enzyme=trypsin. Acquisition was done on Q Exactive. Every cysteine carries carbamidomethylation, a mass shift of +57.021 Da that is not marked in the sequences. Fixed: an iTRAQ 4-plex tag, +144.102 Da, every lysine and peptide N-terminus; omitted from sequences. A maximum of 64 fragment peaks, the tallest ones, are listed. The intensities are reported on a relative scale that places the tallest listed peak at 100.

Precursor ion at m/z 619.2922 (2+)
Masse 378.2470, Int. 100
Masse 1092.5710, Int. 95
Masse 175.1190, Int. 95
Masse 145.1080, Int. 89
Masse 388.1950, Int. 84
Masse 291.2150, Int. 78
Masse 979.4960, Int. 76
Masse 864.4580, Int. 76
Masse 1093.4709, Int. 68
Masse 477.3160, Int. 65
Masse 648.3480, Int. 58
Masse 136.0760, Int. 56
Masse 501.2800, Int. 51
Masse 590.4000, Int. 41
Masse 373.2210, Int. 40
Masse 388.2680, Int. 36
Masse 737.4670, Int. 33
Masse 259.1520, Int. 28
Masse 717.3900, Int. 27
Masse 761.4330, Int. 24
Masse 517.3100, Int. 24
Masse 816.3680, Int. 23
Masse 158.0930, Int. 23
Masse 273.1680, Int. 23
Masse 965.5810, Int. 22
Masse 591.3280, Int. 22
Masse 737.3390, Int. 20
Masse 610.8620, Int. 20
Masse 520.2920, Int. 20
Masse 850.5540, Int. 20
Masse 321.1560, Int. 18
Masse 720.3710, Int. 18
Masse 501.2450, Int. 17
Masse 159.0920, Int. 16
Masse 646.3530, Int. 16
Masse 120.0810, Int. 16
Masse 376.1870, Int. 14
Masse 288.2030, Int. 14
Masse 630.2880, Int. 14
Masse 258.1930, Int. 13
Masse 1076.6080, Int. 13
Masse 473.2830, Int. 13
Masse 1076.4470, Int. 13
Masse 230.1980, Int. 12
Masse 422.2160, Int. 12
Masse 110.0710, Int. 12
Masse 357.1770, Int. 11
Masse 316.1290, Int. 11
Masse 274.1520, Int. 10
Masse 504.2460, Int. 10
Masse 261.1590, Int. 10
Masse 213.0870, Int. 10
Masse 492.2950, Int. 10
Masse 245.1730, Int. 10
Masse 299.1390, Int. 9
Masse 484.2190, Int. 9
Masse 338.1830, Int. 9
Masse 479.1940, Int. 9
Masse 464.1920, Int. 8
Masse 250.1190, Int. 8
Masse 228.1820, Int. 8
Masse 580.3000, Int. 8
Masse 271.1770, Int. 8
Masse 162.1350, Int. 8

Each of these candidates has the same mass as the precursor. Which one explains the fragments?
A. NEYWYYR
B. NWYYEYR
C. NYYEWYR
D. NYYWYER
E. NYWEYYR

(E)
Matching b and y ions: 6 for A, 4 for B, 5 for C, 4 for D and 8 for E.

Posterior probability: 99%
Explained peaks: y1 at 175.1190 | y2 at 338.1830 | y3 at 501.2450 | y4 at 630.2880 | y5 at 816.3680 | b1 at 259.1520 | b2 at 422.2160 | b4 at 737.3390 | y1-NH3 at 158.0930 | y2-NH3 at 321.1560 | y3-NH3 at 484.2190 | a3 at 580.3000 | immonium Y at 136.0760 | immonium W at 159.0920 | cleaved tag at 145.1080